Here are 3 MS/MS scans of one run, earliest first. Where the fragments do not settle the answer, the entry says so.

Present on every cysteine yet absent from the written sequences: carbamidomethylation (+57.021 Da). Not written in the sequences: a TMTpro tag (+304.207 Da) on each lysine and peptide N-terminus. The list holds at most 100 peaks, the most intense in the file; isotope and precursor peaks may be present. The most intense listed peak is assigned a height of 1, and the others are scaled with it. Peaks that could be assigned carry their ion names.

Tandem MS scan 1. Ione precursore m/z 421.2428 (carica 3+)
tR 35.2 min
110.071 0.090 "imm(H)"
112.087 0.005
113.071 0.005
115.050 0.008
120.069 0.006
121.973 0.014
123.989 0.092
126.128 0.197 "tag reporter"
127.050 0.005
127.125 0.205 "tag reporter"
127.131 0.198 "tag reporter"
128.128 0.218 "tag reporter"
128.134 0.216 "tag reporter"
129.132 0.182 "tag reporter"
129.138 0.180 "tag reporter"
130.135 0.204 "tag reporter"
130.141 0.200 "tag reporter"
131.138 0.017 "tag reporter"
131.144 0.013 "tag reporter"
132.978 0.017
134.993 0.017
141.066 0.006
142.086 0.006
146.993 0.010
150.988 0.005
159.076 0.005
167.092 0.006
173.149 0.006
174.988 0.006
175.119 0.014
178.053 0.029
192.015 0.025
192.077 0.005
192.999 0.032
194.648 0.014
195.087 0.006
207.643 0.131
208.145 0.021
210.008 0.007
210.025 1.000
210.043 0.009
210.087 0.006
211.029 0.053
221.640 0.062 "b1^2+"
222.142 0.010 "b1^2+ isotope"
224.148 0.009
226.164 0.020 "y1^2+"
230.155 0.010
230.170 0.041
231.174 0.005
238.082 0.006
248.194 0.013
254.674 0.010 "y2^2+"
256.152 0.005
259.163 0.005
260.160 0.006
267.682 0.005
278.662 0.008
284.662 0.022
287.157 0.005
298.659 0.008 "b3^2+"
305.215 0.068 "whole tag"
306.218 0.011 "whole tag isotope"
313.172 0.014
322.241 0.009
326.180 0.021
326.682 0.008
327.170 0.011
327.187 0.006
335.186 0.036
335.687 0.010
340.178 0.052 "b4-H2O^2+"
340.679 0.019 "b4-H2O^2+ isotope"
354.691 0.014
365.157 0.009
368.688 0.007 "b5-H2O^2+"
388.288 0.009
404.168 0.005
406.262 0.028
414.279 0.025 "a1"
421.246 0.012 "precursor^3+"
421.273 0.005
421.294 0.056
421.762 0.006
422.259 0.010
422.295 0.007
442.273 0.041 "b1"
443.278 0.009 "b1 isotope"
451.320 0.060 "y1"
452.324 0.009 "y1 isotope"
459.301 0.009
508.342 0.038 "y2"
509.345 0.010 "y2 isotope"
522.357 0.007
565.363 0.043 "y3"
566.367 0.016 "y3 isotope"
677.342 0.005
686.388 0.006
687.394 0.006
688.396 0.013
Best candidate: HN[Ammonia-loss]GTGGK (prob. 30%)

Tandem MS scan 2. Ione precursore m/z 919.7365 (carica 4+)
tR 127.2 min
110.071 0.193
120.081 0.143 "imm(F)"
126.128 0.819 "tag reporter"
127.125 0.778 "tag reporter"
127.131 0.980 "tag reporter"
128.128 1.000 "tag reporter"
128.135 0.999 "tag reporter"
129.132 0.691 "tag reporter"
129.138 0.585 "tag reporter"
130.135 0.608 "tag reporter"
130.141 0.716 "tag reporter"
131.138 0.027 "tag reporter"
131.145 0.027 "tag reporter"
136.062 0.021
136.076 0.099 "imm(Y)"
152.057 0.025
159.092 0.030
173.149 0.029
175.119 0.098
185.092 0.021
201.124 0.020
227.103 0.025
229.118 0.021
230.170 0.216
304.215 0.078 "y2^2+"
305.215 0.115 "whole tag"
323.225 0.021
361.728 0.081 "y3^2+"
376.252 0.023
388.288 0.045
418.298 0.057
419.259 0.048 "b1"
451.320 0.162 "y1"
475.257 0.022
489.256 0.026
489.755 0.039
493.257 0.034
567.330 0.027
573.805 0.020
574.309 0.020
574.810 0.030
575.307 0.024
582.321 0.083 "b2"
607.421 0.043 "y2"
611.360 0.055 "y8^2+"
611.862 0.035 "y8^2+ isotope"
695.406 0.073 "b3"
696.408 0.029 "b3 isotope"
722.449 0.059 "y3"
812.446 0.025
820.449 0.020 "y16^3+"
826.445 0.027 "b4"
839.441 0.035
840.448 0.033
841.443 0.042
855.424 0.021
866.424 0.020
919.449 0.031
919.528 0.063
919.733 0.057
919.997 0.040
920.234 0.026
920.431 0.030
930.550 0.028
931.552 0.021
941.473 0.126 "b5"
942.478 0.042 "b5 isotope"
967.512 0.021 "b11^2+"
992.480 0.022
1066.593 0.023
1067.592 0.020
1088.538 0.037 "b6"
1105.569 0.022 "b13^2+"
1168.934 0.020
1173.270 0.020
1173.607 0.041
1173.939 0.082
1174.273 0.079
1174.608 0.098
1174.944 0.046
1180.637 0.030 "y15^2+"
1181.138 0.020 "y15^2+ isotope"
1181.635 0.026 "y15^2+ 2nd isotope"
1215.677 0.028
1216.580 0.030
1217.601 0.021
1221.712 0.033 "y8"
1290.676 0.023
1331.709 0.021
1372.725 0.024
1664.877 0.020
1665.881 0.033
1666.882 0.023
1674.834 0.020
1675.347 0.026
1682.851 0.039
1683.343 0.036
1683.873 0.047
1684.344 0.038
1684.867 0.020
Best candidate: NYIMDFQVGKEFEEDLTGIDDRK as its M+1 isotope (prob. 99%)

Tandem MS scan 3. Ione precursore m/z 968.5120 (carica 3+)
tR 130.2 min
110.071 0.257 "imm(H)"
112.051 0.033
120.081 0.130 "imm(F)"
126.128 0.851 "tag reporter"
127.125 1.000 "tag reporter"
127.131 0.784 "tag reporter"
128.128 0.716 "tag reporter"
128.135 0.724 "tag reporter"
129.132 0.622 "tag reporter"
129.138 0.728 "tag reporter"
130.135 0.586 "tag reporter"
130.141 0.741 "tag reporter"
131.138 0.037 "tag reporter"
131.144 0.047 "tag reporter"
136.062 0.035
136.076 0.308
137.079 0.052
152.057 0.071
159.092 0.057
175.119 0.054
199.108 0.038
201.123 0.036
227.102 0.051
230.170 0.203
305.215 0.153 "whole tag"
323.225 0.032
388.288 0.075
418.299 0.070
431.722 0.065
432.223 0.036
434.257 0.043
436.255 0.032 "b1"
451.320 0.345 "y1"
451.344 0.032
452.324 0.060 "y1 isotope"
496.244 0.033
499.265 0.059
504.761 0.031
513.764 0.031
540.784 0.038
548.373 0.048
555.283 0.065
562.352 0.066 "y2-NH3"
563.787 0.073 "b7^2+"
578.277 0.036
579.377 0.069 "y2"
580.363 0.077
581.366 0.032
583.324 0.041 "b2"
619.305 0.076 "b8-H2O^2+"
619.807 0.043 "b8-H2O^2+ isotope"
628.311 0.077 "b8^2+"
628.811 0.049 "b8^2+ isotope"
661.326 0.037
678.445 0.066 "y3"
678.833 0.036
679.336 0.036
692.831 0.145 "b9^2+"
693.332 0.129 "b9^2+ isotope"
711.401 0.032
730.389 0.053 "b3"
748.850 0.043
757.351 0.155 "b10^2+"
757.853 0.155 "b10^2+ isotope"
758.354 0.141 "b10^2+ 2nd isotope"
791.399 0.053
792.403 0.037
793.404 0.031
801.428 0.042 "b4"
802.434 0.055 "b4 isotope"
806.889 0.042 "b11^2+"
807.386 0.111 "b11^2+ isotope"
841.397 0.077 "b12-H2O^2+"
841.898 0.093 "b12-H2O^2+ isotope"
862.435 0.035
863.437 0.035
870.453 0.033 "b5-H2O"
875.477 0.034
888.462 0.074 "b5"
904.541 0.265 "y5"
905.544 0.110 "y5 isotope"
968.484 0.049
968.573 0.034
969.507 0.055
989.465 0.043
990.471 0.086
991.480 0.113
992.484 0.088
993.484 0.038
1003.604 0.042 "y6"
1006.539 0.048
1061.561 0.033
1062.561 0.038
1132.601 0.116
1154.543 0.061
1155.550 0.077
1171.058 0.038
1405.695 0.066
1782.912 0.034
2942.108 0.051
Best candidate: MFFASHTEEEVSVTVPEVQK as its M+1 isotope (prob. 99%)

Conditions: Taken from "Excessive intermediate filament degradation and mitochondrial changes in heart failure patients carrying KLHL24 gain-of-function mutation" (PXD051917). Organism: Homo sapiens. Cardiomyocytes were lysed in SDS, reduced, alkylated, digested with trypsin, labelled with TMTpro, pooled and split into 20 high-pH fractions. FFPE heart tissue was digested label-free. Both were run on nanoLC C18 with Orbitrap Exploris 480 DDA. The proteins were cleaved with trypsin. MS2 spectra: HCD, acquired on Orbitrap Exploris 480.